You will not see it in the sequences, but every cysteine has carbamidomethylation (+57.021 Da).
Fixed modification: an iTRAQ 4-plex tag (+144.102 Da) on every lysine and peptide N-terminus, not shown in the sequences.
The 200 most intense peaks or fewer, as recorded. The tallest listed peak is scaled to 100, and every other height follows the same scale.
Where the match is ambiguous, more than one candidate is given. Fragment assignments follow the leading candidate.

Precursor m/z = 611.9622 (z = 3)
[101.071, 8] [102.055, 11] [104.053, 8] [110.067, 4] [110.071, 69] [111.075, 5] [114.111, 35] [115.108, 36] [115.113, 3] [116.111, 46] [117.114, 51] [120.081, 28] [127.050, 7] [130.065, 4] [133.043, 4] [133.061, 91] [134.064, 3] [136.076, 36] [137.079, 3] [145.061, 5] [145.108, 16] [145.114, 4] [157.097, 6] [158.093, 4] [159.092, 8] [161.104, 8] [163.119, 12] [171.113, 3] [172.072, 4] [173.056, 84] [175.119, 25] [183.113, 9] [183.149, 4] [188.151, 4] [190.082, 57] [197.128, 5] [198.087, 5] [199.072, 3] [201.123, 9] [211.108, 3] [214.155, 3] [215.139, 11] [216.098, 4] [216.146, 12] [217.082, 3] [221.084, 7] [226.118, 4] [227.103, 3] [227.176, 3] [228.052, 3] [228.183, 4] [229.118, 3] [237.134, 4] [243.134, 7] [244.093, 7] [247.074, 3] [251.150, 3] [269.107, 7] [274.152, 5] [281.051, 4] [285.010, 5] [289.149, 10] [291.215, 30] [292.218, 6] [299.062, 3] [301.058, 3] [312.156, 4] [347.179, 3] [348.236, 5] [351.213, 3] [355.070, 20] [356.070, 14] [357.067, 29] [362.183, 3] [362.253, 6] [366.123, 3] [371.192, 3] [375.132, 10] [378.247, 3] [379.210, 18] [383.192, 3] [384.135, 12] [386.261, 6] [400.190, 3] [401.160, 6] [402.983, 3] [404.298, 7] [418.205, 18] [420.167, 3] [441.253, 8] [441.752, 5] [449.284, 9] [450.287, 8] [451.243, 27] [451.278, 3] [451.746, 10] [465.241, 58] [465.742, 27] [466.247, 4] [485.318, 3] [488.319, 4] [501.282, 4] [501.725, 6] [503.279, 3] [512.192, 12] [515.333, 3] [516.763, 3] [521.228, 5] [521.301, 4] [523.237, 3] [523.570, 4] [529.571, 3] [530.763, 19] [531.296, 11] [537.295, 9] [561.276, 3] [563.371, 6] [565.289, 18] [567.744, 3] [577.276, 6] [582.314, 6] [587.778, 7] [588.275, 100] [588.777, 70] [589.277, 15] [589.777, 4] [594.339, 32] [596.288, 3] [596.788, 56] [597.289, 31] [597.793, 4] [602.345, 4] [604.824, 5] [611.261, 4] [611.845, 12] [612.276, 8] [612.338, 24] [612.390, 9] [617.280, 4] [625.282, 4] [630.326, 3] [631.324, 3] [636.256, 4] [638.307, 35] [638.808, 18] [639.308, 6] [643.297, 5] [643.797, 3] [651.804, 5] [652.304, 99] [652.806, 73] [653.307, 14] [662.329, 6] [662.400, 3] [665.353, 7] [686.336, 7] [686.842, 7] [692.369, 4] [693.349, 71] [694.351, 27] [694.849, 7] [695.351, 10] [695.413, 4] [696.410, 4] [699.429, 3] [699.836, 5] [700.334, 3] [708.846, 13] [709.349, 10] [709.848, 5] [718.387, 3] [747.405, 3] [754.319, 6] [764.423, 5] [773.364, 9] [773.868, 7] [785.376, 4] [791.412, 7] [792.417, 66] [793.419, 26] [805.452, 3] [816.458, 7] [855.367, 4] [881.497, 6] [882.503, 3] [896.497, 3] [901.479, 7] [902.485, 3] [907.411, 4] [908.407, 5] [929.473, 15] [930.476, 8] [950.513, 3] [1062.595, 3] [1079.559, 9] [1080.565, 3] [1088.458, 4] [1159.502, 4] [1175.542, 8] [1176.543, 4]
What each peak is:
* 133.061 = y1+
* 190.082 = y2+
* 289.149 = y3+
* 216.146 = b1+
* 379.210 = b2+
* 565.289 = b3+
* 693.349 = b4+
* 792.417 = b5+
* 929.473 = b6+
* 465.241 = b6++
* 530.763 = b7++
* 1175.542 = b8+
* 588.275 = b8++
* 652.304 = b9++
* 708.846 = b10++
* 773.364 = b11++
* 172.072 = y2-H2O+
* 173.056 = y2-NH3+
* 643.297 = b9-H2O++
* 699.836 = b10-H2O++
* 188.151 = a1+
* 351.213 = a2+
* 537.295 = a3+
* 665.353 = a4+
* 764.423 = a5+
* 901.479 = a6+
* 157.097 = int(VG)
* 201.123 = int(EV-CO)
* 211.108 = int(EV-H2O)
* 215.139 = int(LE-CO)
* 216.098 = int(DQ-CO)
* 229.118 = int(EV)
* 237.134 = int(VH)
* 243.134 = int(LE)
* 244.093 = int(DQ)
* 247.074 = int(MD)
* 269.107 = int(HM)
* 371.192 = int(QLE)
* 375.132 = int(MDQ)
* 384.135 = int(HMD)
* 512.192 = int(HMDQ)
* 577.276 = int(YWQV)
* 101.071 = Q immonium
* 102.055 = E immonium
* 104.053 = M immonium
* 110.071 = H immonium
* 136.076 = Y immonium
* 159.092 = W immonium
* 145.108 = intact tag
* 114.111 = reporter ion
* 115.108 = reporter ion
* 115.113 = reporter ion
* 116.111 = reporter ion
* 117.114 = reporter ion
* 111.075 = H immonium iso1
* 134.064 = y1+ iso1
* 137.079 = Y immonium iso1
* 465.742 = b6++ iso1
* 466.247 = b6++ iso2
* 588.777 = b8++ iso1
* 589.277 = b8++ iso2
* 589.777 = b8++ iso3
* 643.797 = b9-H2O++ iso1
* 652.806 = b9++ iso1
* 653.307 = b9++ iso2
* 694.351 = b4+ iso1
* 695.351 = b4+ iso2
* 700.334 = b10-H2O++ iso1
* 709.349 = b10++ iso1
* 709.848 = b10++ iso2
* 773.868 = b11++ iso1
* 793.419 = b5+ iso1
* 902.485 = a6+ iso1
* 930.476 = b6+ iso1
* 1176.543 = b8+ iso1
Top candidate: AYWQVHMDQLEVGN (confidence 0.99)
Modified residues: only the fixed ones
Formula: C79[13C]3H120N21[15N]O24S
Theoretical neutral mass: 1832.8638 Da
Mass error: +0.6 ppm
Matched intensity: 63%
Bonds covered: 13 of 13
Observed mass: 1832.865 Da
Specificity: one end was not made by the enzyme

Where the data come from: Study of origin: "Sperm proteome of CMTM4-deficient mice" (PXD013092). The sample was sourced from Mus musculus. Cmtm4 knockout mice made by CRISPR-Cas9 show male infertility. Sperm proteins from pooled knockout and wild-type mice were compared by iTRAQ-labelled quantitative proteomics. Sample details: material: sperm; itraq mix: Cmtm4 knockout and wild type. Digestion protease: trypsin. MS used: Q Exactive.